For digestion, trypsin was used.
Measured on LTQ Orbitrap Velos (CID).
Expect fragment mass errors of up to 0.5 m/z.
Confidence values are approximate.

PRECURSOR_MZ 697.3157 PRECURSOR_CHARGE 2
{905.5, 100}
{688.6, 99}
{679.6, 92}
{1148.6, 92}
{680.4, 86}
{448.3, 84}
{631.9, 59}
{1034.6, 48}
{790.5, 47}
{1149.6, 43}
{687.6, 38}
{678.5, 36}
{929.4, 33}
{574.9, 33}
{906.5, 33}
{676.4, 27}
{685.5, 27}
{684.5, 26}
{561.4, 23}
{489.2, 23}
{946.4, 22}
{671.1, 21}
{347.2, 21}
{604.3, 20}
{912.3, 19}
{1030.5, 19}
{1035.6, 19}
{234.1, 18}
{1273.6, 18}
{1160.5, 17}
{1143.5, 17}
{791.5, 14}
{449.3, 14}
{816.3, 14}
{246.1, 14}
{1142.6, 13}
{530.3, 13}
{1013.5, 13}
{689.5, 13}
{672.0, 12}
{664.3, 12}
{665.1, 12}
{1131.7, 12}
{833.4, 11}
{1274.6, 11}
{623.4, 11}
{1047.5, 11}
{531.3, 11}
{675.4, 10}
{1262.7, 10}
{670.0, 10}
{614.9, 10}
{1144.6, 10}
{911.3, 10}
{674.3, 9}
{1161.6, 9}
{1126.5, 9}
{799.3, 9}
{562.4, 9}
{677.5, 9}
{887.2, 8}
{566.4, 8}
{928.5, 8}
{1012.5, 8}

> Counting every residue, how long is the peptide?
The peptide has 12 residues.

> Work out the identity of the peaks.
234.1	y2
246.1	b2
347.2	y3
448.3	y4
449.3	y4 M+1
489.2	b4
561.4	y5
562.4	y5 M+1
574.9	y10(2+)
604.3	b5
631.9	y11(2+)
676.4	y6
677.5	y6 M+1
688.6	precursor-18(2+)
790.5	y7
791.5	y7 M+1
816.3	b7-17
833.4	b7
905.5	y8
906.5	y8 M+1
929.4	b8-17
946.4	b8
1030.5	b9-17
1034.6	y9
1035.6	y9 M+1
1047.5	b9
1142.6	b10-18
1143.5	b10-17
1144.6	b10-17 M+1
1148.6	y10
1149.6	y10 M+1
1160.5	b10
1161.6	b10 M+1
1262.7	y11

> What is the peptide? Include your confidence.
MNNEDNDITLSK
Confidence: 99%
Alternative assignments: none in contention

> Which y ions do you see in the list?
y2, y3, y4, y5, y6, y7, y8, y9, y10 and y11.